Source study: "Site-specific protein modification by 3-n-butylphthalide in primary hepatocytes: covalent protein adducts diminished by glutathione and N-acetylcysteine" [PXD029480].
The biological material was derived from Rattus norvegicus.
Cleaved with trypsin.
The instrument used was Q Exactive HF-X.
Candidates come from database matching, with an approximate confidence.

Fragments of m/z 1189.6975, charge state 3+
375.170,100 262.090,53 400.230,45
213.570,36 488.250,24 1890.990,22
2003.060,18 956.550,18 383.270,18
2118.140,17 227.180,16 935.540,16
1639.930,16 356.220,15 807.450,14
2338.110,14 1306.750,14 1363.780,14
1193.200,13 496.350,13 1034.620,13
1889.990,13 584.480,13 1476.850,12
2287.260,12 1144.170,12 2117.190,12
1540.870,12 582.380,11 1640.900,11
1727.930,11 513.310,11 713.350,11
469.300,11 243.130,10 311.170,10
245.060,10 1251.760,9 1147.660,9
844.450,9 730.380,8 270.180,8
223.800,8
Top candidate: M(ox)NLILELLLLVGIIIYSYLESLVKFFIPQR (confidence 99%)
Elemental formula: C173H280N36O42S
Calculated monoisotopic mass: 3566.0602 Da
Error: +2.9 ppm
Cleavages seen: 16 of 29
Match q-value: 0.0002
From protein: 17-beta-hydroxysteroid dehydrogenase 13 (Hsd17b13, Q5M875)
Species: Rattus norvegicus
Residues the ladder does not order: M1-N2, L5-E6, V11-I14, Y16-S17, E20-L22, P28-R30
Marked peaks: b2-17 = 245.060 | b2 = 262.090 | internal-LVG = 270.180 | b3-64 = 311.170 | internal-ILE = 356.220 | b3 = 375.170 | y3 = 400.230 | internal-LILE = 469.300 | b4 = 488.250 | y4 = 513.310 | b6-17 = 713.350 | b6 = 730.380 | y6 = 807.450 | y7 = 935.540 | b8 = 956.550 | y8 = 1034.620 | y20^2 = 1193.200 | y11 = 1363.780 | y12 = 1476.850 | y13 = 1639.930 | y15 = 1889.990 | y15+i = 1890.990 | y16 = 2003.060